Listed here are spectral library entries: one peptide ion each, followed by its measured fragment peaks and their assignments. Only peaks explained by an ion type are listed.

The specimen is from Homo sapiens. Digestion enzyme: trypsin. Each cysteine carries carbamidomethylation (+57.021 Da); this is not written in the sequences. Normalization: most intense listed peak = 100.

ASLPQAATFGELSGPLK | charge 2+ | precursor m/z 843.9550
<297.152, 10> int. PQA
<341.217, 20> a4
<369.216, 9> b4
<414.275, 6> y4
<479.270, 6> b5-H2O
<501.306, 8> y5
<614.386, 9> y6
<639.342, 12> b7
<708.376, 100> y14(2+)
<800.440, 16> y8
<835.456, 8> p-NH3(2+)
<929.504, 11> y9-H2O
<947.523, 7> y9
<1048.560, 25> y10
<1119.591, 19> y11
<1190.634, 15> y12
How sure: near certain